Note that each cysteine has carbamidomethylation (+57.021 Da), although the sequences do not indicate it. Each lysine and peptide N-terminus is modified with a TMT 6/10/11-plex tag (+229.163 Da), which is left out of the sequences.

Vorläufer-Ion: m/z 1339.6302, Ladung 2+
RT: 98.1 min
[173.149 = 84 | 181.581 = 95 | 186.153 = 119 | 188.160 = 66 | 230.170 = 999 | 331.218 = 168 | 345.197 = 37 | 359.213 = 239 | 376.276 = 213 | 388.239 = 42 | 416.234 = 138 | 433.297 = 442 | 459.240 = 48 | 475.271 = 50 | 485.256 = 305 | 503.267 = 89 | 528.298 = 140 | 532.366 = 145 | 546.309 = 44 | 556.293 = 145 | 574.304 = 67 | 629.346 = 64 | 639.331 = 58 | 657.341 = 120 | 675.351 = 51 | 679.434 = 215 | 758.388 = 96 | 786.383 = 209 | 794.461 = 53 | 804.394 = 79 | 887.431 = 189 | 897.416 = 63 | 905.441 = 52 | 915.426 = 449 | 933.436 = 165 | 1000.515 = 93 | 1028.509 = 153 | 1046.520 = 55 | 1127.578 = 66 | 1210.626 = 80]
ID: EGSATEEIVQDGSGT[Phospho]NDFVGK
Assignment confidence: fairly high, 90%
Not ruled out: EGSATEEIVQDGS[Phospho]GTNDFVGK [very low, 5%]
The doubt is over which residue is modified.
Chemical formula: C104[13C]8H179N26[15N]2O45P
Calculated mass: 2677.2526 Da
Intensity explained: 79%
Protein: Antigen 332, DBL-like protein (PF3D7_1149000, Q8IHN4)
Taxon: Plasmodium falciparum
Measured neutral mass: 2677.246 Da
Residues whose order the peaks leave open: V9-N16
Fragment assignments (best match):
y_1	376.276
y_2	433.297
y_3	532.366
y_4	679.434
y_5	794.461
b_1	359.213
b_2	416.234
b_3	503.267
b_4	574.304
b_5	675.351
b_6	804.394
b_7	933.436
b_8	1046.520
b_3-H2O	485.256
b_4-H2O	556.293
b_5-H2O	657.341
b_6-H2O	786.383
b_7-H2O	915.426
b_8-H2O	1028.509
b_9-H2O	1127.578
a_1	331.218
a_2	388.239
a_3	475.271
a_4	546.309
a_7	905.441
tag ion	230.170

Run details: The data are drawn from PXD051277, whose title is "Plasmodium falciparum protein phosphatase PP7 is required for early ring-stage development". Taxonomy: Plasmodium falciparum 3D7. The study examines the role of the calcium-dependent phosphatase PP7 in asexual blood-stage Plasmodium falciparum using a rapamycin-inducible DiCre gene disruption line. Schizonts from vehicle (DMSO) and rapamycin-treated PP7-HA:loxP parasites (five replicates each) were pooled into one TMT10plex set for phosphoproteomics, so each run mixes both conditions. Conditions of this sample: strain: 3D7 DiCre PP7-HA:loxP; material: schizonts (saponin-lysed parasite pellet); medium: RPMI 1640 with Albumax II in human erythrocytes; extract: SMOAC phosphopeptide enrichment, basic reversed-phase fractionation; tmt channels: vehicle (DMSO) vs rapamycin-induced PP7 disruption, 5 each; fraction: fraction 4. Proteolysis was carried out with trypsin. Spectra from Orbitrap Eclipse, fragmentation method HCD.